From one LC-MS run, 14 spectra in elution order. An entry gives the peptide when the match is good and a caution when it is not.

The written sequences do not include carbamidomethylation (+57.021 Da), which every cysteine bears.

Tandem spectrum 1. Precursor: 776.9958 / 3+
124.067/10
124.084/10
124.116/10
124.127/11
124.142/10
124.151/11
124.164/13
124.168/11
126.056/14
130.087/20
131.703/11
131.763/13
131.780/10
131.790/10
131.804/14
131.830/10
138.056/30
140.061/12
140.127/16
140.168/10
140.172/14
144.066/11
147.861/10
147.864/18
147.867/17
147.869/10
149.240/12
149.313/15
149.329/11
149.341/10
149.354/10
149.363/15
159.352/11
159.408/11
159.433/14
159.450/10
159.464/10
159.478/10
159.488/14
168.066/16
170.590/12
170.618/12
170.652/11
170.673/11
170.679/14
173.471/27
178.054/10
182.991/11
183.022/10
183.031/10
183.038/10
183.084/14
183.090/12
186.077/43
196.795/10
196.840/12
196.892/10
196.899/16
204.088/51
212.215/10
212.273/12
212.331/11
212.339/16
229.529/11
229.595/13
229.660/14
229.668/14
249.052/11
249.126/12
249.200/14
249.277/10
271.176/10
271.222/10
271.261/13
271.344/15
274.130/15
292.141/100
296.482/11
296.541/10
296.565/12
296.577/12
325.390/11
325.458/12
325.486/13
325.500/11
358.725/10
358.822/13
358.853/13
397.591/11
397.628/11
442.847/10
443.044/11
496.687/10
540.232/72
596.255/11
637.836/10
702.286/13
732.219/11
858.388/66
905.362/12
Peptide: not identified

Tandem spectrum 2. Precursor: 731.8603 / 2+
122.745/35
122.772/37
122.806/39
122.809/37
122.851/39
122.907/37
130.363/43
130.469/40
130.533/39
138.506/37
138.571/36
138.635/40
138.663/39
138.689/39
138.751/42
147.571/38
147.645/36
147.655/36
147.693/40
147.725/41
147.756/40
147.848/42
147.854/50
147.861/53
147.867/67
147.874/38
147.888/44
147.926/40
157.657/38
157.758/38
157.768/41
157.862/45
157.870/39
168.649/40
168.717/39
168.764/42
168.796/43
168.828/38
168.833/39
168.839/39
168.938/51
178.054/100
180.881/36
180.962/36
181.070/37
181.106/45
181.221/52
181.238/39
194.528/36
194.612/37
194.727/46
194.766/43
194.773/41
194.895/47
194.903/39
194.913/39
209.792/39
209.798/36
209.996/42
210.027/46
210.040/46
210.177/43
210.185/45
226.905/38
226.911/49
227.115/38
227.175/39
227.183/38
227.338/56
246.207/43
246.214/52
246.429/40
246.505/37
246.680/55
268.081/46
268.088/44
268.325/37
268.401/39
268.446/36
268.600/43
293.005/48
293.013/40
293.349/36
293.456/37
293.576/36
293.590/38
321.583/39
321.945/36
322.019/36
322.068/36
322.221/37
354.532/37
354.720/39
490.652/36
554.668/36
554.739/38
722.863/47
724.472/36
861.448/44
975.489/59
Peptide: ETEKNTAGSEIQR (tentative)
Marked peaks:
  722.863 precursor-H2O 2+
  861.448 y8
  975.489 y9

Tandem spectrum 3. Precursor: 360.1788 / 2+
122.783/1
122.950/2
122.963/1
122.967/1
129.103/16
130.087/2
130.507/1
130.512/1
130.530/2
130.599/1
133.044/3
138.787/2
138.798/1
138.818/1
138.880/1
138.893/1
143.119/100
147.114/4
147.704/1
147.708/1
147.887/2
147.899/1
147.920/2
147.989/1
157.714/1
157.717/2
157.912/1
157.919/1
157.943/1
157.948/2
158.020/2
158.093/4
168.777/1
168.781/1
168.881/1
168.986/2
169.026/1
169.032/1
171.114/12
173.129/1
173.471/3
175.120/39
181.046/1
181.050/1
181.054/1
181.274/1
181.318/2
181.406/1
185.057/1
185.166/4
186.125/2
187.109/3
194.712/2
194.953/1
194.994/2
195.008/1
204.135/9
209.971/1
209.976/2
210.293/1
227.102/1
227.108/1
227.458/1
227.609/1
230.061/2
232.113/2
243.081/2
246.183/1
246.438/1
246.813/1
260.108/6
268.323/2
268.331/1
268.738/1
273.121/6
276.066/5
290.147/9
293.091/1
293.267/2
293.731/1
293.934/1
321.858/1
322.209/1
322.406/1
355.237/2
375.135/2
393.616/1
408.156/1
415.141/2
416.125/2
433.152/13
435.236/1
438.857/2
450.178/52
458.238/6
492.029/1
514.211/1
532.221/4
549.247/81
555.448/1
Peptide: unidentified

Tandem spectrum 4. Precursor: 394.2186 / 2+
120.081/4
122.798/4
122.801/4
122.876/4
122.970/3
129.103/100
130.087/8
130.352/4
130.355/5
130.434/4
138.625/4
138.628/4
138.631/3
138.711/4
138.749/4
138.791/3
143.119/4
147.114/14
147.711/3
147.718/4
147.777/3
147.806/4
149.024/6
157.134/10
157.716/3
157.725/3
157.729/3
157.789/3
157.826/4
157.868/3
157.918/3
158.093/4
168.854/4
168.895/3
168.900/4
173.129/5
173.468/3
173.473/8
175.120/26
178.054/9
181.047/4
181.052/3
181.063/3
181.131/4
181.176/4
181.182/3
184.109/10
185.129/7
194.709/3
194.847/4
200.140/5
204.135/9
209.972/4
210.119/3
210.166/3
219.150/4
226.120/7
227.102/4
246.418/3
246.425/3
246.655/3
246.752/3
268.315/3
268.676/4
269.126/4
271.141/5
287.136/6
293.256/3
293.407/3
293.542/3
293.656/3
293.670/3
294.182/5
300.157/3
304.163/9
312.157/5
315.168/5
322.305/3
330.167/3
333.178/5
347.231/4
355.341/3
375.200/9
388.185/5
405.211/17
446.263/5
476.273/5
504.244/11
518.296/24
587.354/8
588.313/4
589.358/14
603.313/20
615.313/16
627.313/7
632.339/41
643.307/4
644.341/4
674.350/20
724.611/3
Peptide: IAVEAER (fairly confident)
Precursor mass error: -1.2 ppm | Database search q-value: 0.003 | Species: Kuenenia stuttgartiensis
Marked peaks:
  157.134 a2
  158.093 y1-NH3
  175.120 y1
  185.129 b2
  287.136 y2-NH3
  304.163 y2
  375.200 y3
  504.244 y4
  603.313 y5
  674.350 y6

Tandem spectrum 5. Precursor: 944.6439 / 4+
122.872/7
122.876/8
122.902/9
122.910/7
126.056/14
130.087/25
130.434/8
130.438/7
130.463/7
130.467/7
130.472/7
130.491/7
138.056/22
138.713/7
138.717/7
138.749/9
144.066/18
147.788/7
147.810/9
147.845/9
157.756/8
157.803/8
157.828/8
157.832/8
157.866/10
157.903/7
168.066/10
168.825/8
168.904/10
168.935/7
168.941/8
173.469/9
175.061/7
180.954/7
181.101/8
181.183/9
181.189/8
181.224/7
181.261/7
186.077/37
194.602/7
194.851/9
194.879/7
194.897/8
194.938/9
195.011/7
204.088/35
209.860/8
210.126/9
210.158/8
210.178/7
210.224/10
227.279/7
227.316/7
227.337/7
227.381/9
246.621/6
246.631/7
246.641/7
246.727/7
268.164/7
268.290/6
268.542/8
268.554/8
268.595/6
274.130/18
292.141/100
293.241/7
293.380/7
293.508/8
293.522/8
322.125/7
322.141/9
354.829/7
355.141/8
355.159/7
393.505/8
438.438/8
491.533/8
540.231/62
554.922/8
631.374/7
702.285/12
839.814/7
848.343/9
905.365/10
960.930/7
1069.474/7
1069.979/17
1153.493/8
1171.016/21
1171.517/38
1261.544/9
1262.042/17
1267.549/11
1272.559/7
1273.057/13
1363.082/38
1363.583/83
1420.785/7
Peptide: none found

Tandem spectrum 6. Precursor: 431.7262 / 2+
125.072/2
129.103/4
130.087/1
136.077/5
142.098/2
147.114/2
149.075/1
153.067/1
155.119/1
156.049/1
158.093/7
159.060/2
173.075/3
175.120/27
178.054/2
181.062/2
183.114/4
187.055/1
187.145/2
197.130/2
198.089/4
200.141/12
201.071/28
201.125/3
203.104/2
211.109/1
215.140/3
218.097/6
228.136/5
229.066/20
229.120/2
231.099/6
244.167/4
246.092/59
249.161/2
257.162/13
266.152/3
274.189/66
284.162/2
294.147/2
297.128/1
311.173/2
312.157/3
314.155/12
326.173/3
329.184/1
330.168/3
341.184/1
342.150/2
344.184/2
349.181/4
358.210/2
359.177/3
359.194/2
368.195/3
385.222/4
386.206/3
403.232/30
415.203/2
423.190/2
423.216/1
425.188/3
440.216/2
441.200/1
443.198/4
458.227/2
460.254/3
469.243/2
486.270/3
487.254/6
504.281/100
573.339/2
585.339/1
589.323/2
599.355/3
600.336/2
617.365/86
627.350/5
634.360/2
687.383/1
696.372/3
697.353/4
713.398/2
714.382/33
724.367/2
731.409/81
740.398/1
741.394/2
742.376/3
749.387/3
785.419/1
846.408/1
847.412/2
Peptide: MNITDLR (doubtful)
Marked peaks:
  158.093 y1-NH3
  175.120 y1
  187.145 int(IT-CO)
  197.130 int(IT-H2O)
  200.141 int(NI-CO)
  201.125 int(DL-CO)
  215.140 int(IT)
  218.097 a2
  228.136 int(NI)
  229.066 b2-NH3
  229.120 int(DL)
  246.092 b2
  311.173 int(NIT-H2O)
  312.157 int(ITD-H2O)
  329.184 int(NIT)
  330.168 int(ITD)
  342.150 b3-NH3
  359.177 b3
  385.222 y3-H2O
  386.206 y3-NH3
  403.232 y3
  423.216 precursor-NH3 2+
  443.198 b4-NH3
  486.270 y4-H2O
  487.254 y4-NH3
  504.281 y4
  599.355 y5-H2O
  600.336 y5-NH3
  617.365 y5
  713.398 y6-H2O
  714.382 y6-NH3
  731.409 y6

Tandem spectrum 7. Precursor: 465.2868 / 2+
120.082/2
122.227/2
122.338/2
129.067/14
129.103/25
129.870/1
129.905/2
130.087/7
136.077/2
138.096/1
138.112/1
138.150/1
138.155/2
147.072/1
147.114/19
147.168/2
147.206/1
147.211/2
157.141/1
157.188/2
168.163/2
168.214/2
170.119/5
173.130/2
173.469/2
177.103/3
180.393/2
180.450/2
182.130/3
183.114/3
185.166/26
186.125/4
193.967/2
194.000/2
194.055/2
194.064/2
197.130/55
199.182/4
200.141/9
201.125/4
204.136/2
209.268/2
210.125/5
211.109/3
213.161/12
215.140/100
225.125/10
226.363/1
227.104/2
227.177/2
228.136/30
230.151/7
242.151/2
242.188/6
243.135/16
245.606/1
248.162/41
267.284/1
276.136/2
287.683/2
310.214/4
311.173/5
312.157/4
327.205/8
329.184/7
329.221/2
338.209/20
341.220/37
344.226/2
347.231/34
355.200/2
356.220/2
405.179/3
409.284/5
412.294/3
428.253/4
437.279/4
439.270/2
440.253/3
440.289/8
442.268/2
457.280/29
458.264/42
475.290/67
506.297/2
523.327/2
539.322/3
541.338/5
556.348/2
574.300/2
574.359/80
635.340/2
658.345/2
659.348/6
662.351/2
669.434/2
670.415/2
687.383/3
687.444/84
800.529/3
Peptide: EILVQVTK (confident)
Precursor mass error: -0.3 ppm | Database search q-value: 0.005 | Species: Kuenenia stuttgartiensis
Marked peaks:
  129.103 y1-H2O
  130.087 y1-NH3
  147.114 y1
  173.130 int(VT-CO)
  183.114 int(VT-H2O)
  185.166 int(LV-CO)
  199.182 int(IL-CO)
  200.141 int(VQ-CO)
  201.125 int(VT)
  213.161 int(LV)
  215.140 a2
  225.125 b2-H2O
  227.177 int(IL)
  228.136 int(VQ)
  230.151 y2-H2O
  243.135 b2
  248.162 y2
  287.683 y5 2+
  311.173 int(QVT-H2O)
  327.205 int(VQV)
  329.184 int(QVT)
  329.221 y3-H2O
  338.209 b3-H2O
  341.220 int(LVQ)
  344.226 y6 2+
  347.231 y3
  356.220 b3
  428.253 int(VQVT)
  437.279 b4-H2O
  440.289 int(LVQV)
  457.280 y4-H2O
  458.264 y4-NH3
  475.290 y4
  556.348 y5-H2O
  574.359 y5
  669.434 y6-H2O
  670.415 y6-NH3
  687.444 y6
  800.529 y7

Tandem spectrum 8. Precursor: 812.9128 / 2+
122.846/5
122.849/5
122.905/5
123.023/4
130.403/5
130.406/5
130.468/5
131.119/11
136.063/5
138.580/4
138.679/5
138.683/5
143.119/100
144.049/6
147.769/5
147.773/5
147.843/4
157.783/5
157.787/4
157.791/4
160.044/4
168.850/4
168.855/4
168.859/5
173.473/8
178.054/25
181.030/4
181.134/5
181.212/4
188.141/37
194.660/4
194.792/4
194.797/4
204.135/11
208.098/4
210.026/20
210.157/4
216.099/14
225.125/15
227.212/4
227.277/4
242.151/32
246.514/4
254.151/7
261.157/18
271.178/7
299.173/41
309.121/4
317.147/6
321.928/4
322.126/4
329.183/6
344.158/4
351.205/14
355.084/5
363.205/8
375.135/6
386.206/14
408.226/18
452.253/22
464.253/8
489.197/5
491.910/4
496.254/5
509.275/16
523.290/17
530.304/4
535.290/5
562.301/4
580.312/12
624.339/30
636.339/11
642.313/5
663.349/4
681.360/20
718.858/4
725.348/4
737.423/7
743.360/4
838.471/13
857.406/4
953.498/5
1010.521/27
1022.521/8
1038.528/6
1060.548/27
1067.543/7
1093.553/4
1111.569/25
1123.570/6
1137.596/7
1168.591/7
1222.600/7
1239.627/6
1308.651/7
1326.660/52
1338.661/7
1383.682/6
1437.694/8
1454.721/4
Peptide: unidentified

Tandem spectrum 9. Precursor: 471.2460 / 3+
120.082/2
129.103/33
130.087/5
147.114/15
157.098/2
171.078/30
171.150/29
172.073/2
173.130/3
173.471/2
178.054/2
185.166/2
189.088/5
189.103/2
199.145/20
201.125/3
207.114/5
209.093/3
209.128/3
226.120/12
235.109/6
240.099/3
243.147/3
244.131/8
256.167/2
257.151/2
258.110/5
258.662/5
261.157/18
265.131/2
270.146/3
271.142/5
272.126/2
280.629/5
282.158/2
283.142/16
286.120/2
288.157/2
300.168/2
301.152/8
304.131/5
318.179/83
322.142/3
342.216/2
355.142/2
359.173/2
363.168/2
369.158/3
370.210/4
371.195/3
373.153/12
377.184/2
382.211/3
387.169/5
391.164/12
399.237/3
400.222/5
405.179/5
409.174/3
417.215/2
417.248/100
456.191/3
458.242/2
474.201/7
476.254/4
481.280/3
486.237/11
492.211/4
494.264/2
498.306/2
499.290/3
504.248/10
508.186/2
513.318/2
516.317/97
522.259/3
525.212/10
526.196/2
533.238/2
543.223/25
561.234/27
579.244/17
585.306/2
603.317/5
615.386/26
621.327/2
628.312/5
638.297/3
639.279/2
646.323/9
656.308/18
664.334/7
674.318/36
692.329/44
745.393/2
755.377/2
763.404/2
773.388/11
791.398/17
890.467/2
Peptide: no reliable match

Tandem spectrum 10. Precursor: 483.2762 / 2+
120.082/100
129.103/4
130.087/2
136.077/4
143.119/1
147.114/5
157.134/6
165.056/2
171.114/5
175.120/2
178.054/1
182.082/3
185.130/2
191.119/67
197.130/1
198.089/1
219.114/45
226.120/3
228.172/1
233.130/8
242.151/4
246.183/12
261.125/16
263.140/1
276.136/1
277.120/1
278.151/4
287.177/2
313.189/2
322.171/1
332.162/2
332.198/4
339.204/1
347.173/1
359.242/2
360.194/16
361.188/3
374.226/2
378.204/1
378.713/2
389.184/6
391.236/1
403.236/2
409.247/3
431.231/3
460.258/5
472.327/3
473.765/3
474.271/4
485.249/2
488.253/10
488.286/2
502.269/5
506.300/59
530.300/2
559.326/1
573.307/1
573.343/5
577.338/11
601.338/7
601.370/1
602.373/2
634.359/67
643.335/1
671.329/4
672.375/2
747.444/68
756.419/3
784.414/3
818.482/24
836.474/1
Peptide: unknown

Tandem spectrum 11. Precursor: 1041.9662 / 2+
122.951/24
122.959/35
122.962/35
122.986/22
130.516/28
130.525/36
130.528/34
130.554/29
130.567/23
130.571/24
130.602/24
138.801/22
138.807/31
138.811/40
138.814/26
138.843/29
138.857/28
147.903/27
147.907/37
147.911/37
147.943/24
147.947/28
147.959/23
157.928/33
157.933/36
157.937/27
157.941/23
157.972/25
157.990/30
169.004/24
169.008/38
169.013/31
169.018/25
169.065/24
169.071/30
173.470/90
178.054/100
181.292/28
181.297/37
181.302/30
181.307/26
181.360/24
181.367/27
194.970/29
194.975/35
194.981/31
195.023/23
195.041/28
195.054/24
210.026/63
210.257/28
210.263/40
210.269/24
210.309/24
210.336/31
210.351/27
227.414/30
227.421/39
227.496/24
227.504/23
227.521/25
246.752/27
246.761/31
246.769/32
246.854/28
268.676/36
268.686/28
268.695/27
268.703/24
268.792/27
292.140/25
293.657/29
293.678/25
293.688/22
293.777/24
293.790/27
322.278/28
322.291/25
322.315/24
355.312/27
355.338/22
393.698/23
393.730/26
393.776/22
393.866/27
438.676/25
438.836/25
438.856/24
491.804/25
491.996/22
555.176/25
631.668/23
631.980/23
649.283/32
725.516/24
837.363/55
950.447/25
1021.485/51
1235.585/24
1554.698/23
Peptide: VEGGWGDFDVAISTPDMMR (fairly confident)
Precursor mass error: -0.4 ppm | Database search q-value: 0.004 | Species: Kuenenia stuttgartiensis
Marked peaks:
  649.283 y5
  837.363 y7
  950.447 y8
  1021.485 y9
  1235.585 y11
  1554.698 y14

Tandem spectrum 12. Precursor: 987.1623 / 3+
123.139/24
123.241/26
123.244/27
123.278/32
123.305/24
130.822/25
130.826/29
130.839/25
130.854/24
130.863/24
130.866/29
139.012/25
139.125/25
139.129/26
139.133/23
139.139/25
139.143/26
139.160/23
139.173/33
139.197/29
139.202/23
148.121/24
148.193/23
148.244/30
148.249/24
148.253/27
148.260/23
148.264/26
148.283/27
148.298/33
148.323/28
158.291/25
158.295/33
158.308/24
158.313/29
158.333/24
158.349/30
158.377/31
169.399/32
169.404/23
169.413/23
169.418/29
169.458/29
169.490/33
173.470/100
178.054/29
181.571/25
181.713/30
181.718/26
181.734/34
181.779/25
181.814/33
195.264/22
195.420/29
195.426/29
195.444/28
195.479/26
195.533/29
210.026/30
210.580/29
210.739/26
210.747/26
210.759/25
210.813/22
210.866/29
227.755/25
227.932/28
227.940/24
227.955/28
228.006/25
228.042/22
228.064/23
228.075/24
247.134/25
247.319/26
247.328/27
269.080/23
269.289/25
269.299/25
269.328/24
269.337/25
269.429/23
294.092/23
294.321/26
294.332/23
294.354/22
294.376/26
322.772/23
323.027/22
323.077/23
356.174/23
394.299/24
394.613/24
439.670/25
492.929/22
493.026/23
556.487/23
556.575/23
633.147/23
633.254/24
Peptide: none found

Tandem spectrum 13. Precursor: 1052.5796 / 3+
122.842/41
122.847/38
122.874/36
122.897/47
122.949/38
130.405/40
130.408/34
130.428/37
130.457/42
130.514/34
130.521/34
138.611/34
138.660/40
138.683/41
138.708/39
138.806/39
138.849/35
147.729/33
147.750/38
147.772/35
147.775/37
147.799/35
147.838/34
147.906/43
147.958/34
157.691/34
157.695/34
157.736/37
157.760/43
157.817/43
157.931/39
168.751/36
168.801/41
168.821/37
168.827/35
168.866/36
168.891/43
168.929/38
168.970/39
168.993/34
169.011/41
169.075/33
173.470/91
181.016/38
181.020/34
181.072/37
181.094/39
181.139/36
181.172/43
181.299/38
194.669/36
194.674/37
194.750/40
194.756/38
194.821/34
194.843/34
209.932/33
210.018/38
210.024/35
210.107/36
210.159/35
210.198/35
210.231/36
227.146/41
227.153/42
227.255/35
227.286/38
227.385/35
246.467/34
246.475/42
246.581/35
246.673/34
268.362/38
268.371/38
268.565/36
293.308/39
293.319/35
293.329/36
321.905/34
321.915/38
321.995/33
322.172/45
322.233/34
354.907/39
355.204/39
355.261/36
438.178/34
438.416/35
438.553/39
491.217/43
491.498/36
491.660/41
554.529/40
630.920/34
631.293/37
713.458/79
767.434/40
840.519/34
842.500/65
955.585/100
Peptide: VGPELTGIGAIQTPQYFVESILEPSAVIVK (tentative)
Marked peaks:
  713.458 y7
  767.434 b8
  842.500 y8
  955.585 y9

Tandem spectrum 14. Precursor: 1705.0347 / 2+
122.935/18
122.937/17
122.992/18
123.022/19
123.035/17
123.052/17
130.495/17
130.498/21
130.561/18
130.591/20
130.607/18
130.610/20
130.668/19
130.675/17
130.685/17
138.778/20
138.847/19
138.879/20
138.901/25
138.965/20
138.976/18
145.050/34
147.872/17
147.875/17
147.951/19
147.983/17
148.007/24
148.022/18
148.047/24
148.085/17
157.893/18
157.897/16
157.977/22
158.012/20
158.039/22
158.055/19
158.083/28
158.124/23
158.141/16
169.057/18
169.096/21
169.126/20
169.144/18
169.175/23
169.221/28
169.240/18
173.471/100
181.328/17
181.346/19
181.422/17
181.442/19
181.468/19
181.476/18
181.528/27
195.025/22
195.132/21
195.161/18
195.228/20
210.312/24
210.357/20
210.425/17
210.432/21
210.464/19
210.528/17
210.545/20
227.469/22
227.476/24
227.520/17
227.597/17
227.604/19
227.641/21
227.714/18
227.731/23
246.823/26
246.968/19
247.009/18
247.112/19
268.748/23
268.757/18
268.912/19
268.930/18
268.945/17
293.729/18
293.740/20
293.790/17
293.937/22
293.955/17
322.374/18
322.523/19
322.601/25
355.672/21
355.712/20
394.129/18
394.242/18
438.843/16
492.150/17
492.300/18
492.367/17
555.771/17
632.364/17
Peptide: not identified

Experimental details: The sample was prepared from Candidatus Kuenenia stuttgartensis. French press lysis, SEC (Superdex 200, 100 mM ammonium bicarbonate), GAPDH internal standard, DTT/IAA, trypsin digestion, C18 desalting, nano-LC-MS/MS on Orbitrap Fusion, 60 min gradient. Conditions of this sample: run type: fraction series; strain: CSTR1; material: cell extract; extract: size exclusion fraction F4 (0.5 mL); fraction: F4. Proteins were cut into peptides with trypsin. Measured on Orbitrap Fusion (HCD).